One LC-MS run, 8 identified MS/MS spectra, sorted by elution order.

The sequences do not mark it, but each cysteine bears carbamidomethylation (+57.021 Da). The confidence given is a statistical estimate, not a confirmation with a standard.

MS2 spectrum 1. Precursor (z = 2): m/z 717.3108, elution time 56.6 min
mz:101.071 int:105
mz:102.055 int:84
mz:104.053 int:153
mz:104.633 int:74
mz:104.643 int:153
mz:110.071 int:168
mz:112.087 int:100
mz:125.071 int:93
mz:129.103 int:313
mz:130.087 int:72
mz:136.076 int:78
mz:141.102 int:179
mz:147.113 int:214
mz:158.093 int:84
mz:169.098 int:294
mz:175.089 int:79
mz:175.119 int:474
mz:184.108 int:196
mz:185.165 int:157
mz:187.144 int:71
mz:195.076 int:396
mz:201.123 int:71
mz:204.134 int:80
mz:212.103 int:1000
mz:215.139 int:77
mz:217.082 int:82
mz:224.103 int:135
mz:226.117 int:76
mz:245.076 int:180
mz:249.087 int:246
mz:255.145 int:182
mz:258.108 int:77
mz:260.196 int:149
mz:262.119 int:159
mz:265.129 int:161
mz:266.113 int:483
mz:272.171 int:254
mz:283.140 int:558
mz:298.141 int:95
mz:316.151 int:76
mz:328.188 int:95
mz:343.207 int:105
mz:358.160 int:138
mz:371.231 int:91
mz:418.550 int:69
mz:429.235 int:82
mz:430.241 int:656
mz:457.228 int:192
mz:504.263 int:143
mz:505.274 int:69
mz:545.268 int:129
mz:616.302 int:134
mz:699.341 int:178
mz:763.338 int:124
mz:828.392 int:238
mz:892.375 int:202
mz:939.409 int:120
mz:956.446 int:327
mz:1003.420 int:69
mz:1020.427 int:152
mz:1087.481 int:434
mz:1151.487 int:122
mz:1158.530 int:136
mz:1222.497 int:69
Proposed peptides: {"NPAMQEM[Oxidation]ADSAPR": "99%"}
Monoisotopic mass: 1432.6075 Da
Error: -0.3 ppm
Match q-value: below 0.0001
Order not shown by the fragments: N1-P2
Marked peaks: y1 (175.119) | y2 (272.171) | y3 (343.207) | y4 (430.241) | y5 (545.268) | y6 (616.302) | y7 (763.338) | y8 (892.375) | y9 (1020.427) | y10 (1151.487) | y11 (1222.497) | b2 (212.103) | b3 (283.140) | y1-NH3 (158.093) | y7-CH4SO (699.341) | y9-CH4SO (956.446) | y9-NH3 (1003.420) | y10-CH4SO (1087.481) | b2-NH3 (195.076) | b3-H2O (265.129) | b3-NH3 (266.113) | a2 (184.108) | a3 (255.145) | internal PA-CO (141.102) | internal PA (169.098) | internal QE (258.108) | imm. Q (101.071) | imm. E (102.055) | imm. M (104.053) | imm. R-NH3 (112.087)

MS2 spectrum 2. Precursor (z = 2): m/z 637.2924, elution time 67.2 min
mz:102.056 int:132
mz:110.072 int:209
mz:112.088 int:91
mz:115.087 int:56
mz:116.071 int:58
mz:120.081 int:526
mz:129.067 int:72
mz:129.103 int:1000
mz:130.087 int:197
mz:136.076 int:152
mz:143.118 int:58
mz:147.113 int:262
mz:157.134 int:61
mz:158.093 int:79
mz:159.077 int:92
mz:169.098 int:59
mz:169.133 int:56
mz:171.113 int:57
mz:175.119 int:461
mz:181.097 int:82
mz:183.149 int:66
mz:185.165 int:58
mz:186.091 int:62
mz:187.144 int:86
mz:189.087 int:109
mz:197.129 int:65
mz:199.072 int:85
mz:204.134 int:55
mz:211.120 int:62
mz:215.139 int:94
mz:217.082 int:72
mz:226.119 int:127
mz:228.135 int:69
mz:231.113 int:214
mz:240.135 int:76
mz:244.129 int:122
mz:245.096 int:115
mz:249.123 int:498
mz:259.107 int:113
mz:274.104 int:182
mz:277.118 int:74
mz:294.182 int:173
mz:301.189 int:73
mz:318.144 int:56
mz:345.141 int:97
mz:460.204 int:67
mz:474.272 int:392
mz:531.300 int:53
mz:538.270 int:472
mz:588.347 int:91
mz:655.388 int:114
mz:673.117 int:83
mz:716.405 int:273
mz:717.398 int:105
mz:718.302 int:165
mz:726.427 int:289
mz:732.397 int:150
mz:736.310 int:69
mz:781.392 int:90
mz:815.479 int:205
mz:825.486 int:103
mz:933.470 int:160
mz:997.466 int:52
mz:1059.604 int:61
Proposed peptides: {"EFSEKDPM[Oxidation]FK": "99%"}
Monoisotopic mass: 1272.5696 Da
Error: +0.5 ppm
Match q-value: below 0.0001
Order not shown by the fragments: E1-F2, S3-E4, K5-D6, P7-M8
Marked peaks: y1 (147.113) | y2 (294.182) | y4 (538.270) | y6 (781.392) | y8 (997.466) | b2 (277.118) | b6 (736.310) | y1-H2O (129.103) | y1-NH3 (130.087) | y4-CH4SO (474.272) | y5-H2O(2+) (318.144) | y6-CH4SO (717.398) | y8-CH4SO (933.470) | b2-H2O (259.107) | b6-H2O (718.302) | a1 (102.056) | a2 (249.123) | internal SEKD (460.204) | imm. F (120.081)

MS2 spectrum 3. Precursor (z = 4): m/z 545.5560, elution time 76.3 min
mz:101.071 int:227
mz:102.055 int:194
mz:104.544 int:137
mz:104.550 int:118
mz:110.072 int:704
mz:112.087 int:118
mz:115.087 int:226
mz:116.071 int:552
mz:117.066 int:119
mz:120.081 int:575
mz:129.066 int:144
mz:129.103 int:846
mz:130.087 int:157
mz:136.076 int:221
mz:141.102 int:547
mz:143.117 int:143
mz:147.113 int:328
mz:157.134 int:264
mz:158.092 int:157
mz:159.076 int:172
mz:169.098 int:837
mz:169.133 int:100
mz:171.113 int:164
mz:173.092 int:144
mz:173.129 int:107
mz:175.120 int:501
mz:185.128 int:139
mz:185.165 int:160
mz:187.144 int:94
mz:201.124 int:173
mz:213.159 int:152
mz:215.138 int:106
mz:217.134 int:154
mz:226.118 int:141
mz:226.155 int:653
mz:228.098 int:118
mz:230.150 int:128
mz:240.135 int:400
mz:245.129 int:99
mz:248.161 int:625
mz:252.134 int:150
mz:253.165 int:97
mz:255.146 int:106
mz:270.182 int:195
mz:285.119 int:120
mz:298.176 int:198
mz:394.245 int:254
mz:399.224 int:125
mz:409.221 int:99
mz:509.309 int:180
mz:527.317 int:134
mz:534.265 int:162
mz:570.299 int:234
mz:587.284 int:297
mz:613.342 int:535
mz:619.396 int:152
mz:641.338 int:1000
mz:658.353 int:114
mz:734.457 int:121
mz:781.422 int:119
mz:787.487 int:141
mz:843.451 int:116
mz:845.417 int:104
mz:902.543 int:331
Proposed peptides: {"IRGDAGAPATGAPAAPAPKPAPKP": "90%"}
Monoisotopic mass: 2178.1909 Da
Error: +1.8 ppm
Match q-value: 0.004
Order not shown by the fragments: I1-G6, P8-A15, P16-A17, P18-K19, P20-A21, P22-K23
Marked peaks: y1 (116.071) | y3(2+) (171.113) | y5 (509.309) | y7 (734.457) | y9 (902.543) | b6 (570.299) | b7 (641.338) | y2-H2O (226.155) | y4-H2O (394.245) | b2-NH3 (253.165) | a7 (613.342) | imm. R-NH3 (112.087)

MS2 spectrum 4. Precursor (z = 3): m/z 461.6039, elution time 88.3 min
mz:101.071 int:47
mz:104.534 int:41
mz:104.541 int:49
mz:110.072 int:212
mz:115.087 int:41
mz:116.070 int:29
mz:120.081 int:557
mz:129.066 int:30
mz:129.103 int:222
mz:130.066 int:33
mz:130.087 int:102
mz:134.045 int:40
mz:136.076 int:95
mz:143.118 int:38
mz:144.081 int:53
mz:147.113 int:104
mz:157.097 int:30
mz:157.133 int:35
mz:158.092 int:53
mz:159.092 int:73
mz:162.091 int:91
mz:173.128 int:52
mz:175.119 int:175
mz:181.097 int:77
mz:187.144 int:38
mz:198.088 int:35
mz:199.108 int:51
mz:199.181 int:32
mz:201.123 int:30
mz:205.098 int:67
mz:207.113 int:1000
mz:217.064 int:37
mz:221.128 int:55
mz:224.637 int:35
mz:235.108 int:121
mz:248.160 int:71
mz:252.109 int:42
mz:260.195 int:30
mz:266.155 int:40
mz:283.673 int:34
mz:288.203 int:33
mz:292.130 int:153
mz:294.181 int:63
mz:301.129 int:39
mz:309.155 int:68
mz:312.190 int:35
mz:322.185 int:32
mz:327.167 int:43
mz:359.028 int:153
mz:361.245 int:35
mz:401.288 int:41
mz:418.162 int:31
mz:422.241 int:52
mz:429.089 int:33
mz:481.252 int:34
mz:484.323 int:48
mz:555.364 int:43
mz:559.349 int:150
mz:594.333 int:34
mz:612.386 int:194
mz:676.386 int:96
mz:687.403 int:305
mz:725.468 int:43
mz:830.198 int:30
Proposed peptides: {"KHNTLIGAM[Oxidation]LLR": "90%"}
Monoisotopic mass: 1381.7864 Da
Error: +2.5 ppm
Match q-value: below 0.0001
Order not shown by the fragments: K1-T4, G7-M9
Marked peaks: y1 (175.119) | y2 (288.203) | y3 (401.288) | y6 (676.386) | b4 (481.252) | b5 (594.333) | y1-NH3 (158.092) | y4-CH4SO (484.323) | y4-NH3(2+) (266.155) | y5-CH4SO (555.364) | y6-CH4SO (612.386) | y7-CH4SO (725.468) | imm. H (110.072)

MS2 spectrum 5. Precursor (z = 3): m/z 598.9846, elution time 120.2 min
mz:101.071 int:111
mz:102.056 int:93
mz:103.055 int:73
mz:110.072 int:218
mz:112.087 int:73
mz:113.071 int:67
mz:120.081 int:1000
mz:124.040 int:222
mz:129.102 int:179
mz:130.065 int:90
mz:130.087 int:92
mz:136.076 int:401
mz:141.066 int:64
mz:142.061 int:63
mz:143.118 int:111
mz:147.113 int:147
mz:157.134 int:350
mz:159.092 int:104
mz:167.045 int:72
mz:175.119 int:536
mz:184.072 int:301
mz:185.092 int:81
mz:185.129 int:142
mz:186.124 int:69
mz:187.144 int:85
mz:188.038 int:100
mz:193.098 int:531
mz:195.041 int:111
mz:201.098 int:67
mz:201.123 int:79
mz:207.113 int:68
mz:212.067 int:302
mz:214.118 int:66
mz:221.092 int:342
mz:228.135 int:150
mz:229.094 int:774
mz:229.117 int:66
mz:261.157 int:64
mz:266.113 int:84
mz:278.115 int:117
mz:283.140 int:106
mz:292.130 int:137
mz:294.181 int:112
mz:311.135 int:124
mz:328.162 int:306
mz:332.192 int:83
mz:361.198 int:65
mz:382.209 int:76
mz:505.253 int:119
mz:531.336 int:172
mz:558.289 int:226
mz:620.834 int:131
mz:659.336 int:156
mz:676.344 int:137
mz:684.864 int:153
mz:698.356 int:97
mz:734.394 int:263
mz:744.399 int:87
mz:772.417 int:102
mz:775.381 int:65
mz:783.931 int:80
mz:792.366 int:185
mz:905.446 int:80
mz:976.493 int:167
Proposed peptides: {"NNVVQWTGHLDSLRR": "90%"}
Monoisotopic mass: 1793.9285 Da
Error: +1.9 ppm
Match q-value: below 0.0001
Order not shown by the fragments: W6-D11, S12-R14
Marked peaks: y1 (175.119) | y4 (531.336) | y10(2+) (620.834) | y11(2+) (684.864) | y12(2+) (734.394) | y13(2+) (783.931) | b2 (229.094) | b3 (328.162) | y11-NH3(2+) (676.344) | b2-NH3 (212.067) | b3-NH3 (311.135) | a2 (201.098) | imm. Q (101.071) | imm. H (110.072) | imm. R-NH3 (112.087) | imm. W (159.092)

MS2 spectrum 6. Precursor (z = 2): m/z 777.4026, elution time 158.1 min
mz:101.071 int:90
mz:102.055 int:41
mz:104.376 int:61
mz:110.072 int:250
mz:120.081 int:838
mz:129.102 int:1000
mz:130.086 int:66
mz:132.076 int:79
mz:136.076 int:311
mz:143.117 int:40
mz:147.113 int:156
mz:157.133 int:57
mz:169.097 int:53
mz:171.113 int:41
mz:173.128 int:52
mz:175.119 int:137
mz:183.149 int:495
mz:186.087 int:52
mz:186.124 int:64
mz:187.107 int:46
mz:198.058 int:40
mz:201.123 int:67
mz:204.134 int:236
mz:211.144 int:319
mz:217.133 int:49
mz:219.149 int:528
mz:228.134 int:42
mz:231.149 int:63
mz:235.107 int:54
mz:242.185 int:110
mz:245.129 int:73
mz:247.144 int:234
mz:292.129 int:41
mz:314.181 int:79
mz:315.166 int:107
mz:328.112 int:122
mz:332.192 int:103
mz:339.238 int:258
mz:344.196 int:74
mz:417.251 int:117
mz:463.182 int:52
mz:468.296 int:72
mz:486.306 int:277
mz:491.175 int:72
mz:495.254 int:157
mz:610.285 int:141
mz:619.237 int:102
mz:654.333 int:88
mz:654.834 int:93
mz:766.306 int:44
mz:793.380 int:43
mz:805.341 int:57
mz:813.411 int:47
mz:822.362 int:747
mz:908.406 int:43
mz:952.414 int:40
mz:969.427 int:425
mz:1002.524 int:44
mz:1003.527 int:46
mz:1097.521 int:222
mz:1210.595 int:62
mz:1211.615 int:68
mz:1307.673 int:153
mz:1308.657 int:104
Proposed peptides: {"VFPLKFPDDYQGK": "99%"}
Monoisotopic mass: 1552.7926 Da
Error: -1.2 ppm
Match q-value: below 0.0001
Order not shown by the fragments: V1-F2, P7-D8
Marked peaks: y1 (147.113) | y2 (204.134) | y3 (332.192) | y4 (495.254) | y5 (610.285) | y7 (822.362) | y8 (969.427) | y9 (1097.521) | y10 (1210.595) | y11 (1307.673) | y11(2+) (654.333) | b2 (247.144) | b3 (344.196) | y1-H2O (129.102) | y1-NH3 (130.086) | y2-H2O (186.124) | y2-NH3 (187.107) | y3-H2O (314.181) | y3-NH3 (315.166) | y7-NH3 (805.341) | a2 (219.149) | internal PL-CO (183.149) | internal QG (186.087) | internal PL (211.144) | internal FP-CO (217.133) | internal LK (242.185) | internal FP (245.129) | internal YQ (292.129) | internal PDD (328.112) | internal PLK (339.238) | internal FPLK (486.306) | internal PDDY (491.175) | internal PDDYQ (619.237) | imm. Q (101.071) | imm. F (120.081) | imm. Y (136.076) | y11(2+)+i (654.834)

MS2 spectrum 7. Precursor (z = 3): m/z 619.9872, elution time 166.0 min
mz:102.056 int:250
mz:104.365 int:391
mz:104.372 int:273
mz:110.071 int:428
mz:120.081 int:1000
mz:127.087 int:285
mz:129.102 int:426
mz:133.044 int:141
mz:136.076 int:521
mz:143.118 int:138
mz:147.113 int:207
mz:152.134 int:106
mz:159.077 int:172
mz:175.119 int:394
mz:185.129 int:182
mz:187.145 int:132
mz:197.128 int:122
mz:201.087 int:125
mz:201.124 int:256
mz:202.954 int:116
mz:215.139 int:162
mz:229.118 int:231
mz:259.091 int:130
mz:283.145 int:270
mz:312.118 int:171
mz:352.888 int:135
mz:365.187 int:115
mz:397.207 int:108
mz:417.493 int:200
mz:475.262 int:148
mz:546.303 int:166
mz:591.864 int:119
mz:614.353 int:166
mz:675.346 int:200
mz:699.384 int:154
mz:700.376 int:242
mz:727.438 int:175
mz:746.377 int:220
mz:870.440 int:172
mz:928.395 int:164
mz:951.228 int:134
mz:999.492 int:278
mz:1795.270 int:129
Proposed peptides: {"AVRPMSLDEIAEASGVGR": "90%"}
Monoisotopic mass: 1856.9414 Da
Error: -0.9 ppm
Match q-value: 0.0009
Order not shown by the fragments: A1-D8, S14-G17
Marked peaks: y1 (175.119) | y5 (475.262) | y6 (546.303) | y7 (675.346) | y8 (746.377) | b8 (870.440) | b9 (999.492) | a2 (143.118) | imm. E (102.056)

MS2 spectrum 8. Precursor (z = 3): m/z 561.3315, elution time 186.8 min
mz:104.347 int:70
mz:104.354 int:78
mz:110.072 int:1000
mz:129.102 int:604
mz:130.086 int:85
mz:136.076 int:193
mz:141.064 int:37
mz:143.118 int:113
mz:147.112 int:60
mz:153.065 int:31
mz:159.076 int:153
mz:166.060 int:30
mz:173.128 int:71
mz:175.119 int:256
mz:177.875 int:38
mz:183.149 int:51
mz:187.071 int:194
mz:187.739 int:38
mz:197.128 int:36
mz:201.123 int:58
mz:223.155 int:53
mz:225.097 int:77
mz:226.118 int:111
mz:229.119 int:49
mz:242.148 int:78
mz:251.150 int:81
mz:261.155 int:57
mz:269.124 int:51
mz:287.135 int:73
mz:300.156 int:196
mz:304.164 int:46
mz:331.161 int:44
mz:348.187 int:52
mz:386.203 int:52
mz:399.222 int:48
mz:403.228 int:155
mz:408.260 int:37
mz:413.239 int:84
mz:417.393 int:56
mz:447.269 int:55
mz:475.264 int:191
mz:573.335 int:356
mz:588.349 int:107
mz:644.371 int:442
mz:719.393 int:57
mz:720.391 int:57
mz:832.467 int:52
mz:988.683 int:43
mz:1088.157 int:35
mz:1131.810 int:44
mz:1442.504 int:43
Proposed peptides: {"DALLKPLSTVAGIVER": "99%"}
Monoisotopic mass: 1680.9774 Da
Error: -2.8 ppm
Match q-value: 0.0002
Order not shown by the fragments: D1-A2, K5-V10, G12-I13
Marked peaks: y1 (175.119) | y2 (304.164) | y3 (403.228) | y5 (573.335) | y6 (644.371) | b2 (187.071) | b3 (300.156) | b4 (413.239) | y2-NH3 (287.135) | y3-NH3 (386.203) | a2 (159.076) | internal AGI (242.148) | internal PLST (399.222)

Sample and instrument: Biological source: Bordetella bronchiseptica. The proteins were cleaved with trypsin. Mass spectrometer: Q Exactive.